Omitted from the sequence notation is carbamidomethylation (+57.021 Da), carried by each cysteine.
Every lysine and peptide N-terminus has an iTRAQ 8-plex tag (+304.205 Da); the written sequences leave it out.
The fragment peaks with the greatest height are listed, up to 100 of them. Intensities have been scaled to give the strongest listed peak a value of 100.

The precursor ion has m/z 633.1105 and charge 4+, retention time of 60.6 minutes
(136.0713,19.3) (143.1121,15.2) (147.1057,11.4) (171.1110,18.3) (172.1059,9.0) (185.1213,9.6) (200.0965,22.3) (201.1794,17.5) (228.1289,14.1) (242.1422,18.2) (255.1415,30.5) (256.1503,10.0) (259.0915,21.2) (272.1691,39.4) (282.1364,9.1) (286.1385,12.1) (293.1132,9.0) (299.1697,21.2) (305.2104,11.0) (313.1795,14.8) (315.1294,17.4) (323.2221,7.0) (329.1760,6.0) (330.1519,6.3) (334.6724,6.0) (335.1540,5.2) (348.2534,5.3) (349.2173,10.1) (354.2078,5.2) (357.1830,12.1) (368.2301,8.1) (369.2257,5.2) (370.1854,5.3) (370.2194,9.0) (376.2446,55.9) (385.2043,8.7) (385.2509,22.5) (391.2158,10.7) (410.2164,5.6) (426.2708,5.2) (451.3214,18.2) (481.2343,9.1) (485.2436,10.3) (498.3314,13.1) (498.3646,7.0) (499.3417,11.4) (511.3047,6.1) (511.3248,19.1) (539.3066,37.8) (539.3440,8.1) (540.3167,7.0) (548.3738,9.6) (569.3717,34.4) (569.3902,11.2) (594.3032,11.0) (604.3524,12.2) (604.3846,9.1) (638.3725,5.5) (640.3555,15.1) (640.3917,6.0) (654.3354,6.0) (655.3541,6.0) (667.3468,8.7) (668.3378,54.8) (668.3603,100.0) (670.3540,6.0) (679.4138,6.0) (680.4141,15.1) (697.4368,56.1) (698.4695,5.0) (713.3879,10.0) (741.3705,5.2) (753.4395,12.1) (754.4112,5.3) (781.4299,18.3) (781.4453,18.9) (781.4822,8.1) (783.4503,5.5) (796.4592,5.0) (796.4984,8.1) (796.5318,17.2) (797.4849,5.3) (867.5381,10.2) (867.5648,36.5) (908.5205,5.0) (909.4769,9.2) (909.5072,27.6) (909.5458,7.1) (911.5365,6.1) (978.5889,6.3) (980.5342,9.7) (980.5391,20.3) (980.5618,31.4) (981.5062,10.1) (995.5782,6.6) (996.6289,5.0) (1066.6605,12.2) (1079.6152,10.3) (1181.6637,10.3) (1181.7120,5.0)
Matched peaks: 255.1415 is y2-17; 272.1691 is y2; 286.1385 is int. GLD; 299.1697 is int. QAV; 305.2104 is whole tag; 315.1294 is int. DAQ; 348.2534 is a1; 349.2173 is y6(2+); 368.2301 is y3-17; 376.2446 is b1; 385.2043 is int. VGLD; 385.2509 is y3; 426.2708 is int. QAIL; 498.3314 is y4; 511.3248 is a2; 539.3066 is b2; 569.3717 is y5; 640.3555 is a3; 668.3603 is b3; 680.4141 is y6-17; 697.4368 is y6; 753.4395 is a4; 781.4453 is b4; 796.4984 is y7; 867.5381 is y8; 909.5072 is b5; 978.5889 is y9-17; 980.5342 is b6; 995.5782 is y9; 1079.6152 is b7; 1181.6637 is y11
Best hit: AYELQAVVGLDAQAVQAILPR
Confidence: confident, 99%
Elemental formula: C107[13C]7H189N30[15N]O33; Monoisotopic mass: 2528.4269 Da; Precursor mass error: -5.5 ppm; Matched intensity: 46%; Backbone bonds with an ion: 16 of 20; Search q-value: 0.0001; Source protein: AP-4 complex subunit epsilon (Ahy_Scaffold1g107287, A0A444WV44); Protein positions: 602-622; Species: Arachis hypogaea; Neutral mass: 2528.413 Da; Stretches of unproven order: V8-L10, D11-A12, P20-R21

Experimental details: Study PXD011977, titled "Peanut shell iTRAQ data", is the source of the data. Derived from Arachis hypogaea. Sample details: run type: fraction series; material: shell; extract: high-pH reversed-phase peptide fraction; itraq channels: mixed treatment conditions. The proteins were cleaved with trypsin. MS used: TripleTOF 5600.